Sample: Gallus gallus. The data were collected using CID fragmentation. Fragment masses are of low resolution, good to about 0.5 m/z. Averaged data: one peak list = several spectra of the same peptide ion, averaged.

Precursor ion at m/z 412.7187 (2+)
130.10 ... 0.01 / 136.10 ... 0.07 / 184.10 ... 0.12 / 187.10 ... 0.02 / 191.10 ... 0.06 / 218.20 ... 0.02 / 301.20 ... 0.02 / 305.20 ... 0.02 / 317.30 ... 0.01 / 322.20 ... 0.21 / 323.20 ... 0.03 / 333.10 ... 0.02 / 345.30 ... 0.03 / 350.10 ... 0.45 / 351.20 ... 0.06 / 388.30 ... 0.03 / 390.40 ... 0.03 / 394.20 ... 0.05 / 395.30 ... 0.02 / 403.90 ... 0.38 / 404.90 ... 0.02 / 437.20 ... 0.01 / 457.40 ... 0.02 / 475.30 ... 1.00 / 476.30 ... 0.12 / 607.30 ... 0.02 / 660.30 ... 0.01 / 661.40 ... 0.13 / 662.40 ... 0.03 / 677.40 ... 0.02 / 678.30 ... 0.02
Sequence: YWSAVAK (confidence 99%)
Modified residues: none; Elemental formula: C40H57N9O10; Calculated monoisotopic mass: 823.4228 Da; Protein match: Apolipoprotein B (APOB, P11682); Protein positions: 276-282; Taxon: Gallus gallus; Order taken from the database: A4-V5
Peaks accounted for: y2+ 218.20 | a2+ 322.20 | b2-NH3+ 333.10 | b2+ 350.10 | b2+ isotope 351.20 | y4+ 388.30 | p-H2O++ 403.90 | b3+ 437.20 | y5+ 475.30 | y5+ isotope 476.30 | b5+ 607.30 | b6-H2O+ 660.30 | y6+ 661.40 | y6+ isotope 662.40 | b6+ 678.30